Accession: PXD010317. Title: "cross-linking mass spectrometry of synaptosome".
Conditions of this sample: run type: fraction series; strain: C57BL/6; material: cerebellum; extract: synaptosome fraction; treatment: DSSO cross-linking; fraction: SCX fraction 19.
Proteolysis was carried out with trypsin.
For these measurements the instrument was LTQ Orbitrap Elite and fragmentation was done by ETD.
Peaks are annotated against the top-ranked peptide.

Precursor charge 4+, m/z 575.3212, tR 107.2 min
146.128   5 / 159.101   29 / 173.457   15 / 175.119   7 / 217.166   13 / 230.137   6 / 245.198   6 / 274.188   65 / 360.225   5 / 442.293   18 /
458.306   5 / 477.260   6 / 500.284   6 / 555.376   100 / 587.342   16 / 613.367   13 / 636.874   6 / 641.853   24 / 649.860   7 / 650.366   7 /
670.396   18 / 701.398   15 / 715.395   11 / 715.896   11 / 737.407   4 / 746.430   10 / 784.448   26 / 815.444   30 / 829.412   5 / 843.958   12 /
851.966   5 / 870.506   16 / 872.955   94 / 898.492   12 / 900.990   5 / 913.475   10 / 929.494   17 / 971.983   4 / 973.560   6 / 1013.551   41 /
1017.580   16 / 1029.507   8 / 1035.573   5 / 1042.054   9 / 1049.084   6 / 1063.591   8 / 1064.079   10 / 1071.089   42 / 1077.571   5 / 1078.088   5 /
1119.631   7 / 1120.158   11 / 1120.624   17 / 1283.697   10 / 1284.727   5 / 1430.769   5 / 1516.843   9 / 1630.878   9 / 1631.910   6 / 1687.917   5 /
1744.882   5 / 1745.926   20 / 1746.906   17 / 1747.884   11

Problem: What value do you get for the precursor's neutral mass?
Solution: Neutral mass: 2297.256 Da; formula: (m/z − 1.00728) × 4.

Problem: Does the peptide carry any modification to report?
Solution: The answer is no.

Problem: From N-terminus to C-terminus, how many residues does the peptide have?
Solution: 21 amino acid residues.

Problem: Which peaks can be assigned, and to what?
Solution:
| m/z | ion |
|---|---|
| 555.376 | z5+ |
| 872.955 | c16++ |
| 274.188 | c3+ |
| 1071.089 | c20++ |
| 1013.551 | z18++ |
| 815.444 | c15++ |
| 159.101 | z1+ |
| 784.448 | z7+ |
| 641.853 | z11++ |
| 670.396 | c7+ |
| 442.293 | z4+ |
| 929.494 | c17++ |
| 870.506 | c9+ |
| 1017.580 | c10+ |
| 587.342 | c11++ |
| 701.398 | c13++ |
| 613.367 | c6+ |
| 217.166 | c2+ |
| 843.958 | z15++ |
| 898.492 | z8+ |
| 715.896 | z12++ isotope |
| 715.395 | z12++ |
| 1042.054 | z19++ |
| 175.119 | y1+ |
| 477.260 | z12+++ |
| 500.284 | c5+ |
| 636.874 | c12++ |
| 230.137 | z2+ |
| 1077.571 | z20++ |
| 1035.573 | c19++ |
| 1744.882 | c16+ |
| 1687.917 | z15+H+ |
| 146.128 | c1+ |

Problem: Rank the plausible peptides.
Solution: KAGEPLGVTFRVENNDLVIAR (0.99)

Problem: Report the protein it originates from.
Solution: Protein PALS2 (Pals2, Q9JLB0), residues 135 to 155.

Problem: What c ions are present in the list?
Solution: c1, c2, c3, c5, c6, c7, c9, c10, c11, c12, c13, c15, c16, c17, c19 and c20.

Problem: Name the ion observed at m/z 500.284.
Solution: The signal at m/z 500.284 corresponds to c5+, namely the first 5 residues (KAGEP), charge 1+.

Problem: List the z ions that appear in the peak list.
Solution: z1, z2, z4, z5, z7, z8, z11, z12, z15, z18, z19 and z20.